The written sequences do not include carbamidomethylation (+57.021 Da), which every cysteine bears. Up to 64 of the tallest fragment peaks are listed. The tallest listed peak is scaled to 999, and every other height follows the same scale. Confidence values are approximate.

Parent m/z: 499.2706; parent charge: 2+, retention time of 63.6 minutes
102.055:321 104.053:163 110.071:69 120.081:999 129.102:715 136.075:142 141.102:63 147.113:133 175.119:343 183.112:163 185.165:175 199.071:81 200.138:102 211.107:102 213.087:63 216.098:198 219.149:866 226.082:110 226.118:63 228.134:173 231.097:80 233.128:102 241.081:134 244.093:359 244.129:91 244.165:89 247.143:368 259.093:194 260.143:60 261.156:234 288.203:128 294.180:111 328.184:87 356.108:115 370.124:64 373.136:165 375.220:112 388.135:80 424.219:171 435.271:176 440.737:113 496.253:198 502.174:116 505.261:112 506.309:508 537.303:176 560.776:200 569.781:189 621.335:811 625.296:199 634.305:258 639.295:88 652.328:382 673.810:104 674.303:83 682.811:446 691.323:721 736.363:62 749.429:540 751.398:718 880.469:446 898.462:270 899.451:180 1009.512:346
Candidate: VFVDLYNK 0.99
Modifications: none
Chemical formula: C48H72N10O13
Theoretical neutral mass: 996.5280 Da
Precursor mass error: -1.4 ppm
Intensity explained: 35%
Order not shown by the fragments: none
Peak annotations: Imm-F (120.081) | a2 (219.149) | y6 (751.398) | y1-H2O (129.102) | y5 (652.328) | b2 (247.143) | y7 (898.462) | y2 (261.156) | y4 (537.303) | y3 (424.219) | Imm-Y (136.075) | y1 (147.113) | y2-NH3 (244.129) | int. VDL (328.184)
Likely interfering peptide: INEEEMKDAFLR, 3+, precursor 498.91. Ions: y1 (175.119) | b2 (228.134) | y2 (288.203) | y3 (435.271) | y4 (506.309) | y5 (621.335) | y6 (749.429) | y7 (880.469) | y8 (1009.512)

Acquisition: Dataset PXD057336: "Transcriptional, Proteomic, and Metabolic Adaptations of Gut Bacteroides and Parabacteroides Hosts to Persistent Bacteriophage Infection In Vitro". enzyme=trypsin. The instrument was Orbitrap Exploris 480, and the fragmentation method was HCD.